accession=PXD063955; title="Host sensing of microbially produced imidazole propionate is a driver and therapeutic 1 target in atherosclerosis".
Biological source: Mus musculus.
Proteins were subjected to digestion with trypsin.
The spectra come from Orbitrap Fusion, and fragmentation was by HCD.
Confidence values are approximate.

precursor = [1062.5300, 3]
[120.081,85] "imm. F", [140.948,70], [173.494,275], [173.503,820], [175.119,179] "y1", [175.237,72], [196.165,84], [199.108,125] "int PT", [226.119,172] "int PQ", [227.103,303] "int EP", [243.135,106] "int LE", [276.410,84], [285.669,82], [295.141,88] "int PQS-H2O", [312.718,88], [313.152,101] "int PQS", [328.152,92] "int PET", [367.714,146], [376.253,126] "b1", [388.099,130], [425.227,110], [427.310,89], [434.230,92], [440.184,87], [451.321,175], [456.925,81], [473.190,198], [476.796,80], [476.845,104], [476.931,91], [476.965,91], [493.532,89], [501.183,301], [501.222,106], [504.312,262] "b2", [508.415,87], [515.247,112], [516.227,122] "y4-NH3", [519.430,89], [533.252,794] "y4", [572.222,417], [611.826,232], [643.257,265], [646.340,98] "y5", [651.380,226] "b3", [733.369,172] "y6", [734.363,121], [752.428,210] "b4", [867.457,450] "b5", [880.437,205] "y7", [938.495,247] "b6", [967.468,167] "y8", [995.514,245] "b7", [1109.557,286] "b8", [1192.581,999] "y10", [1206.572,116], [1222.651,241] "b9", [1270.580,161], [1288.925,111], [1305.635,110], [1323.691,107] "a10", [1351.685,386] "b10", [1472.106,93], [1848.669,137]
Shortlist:
- [+304.2071]-AQFTDAGNLEPETSLDPQSFSLPTC[+57.0215]R (high, 90%)
PTMs: a TMTpro tag on the N-terminus and carbamidomethylation on C25
Elemental formula: C131[13C]7H214N34[15N]2O48S
Bonds covered: 17 of 25
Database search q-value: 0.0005
From protein: Centromere/kinetochore protein zw10 homolog (Zw10, O54692)
Residues whose order the peaks leave open: P11-D16, P17-Q18, P23-C25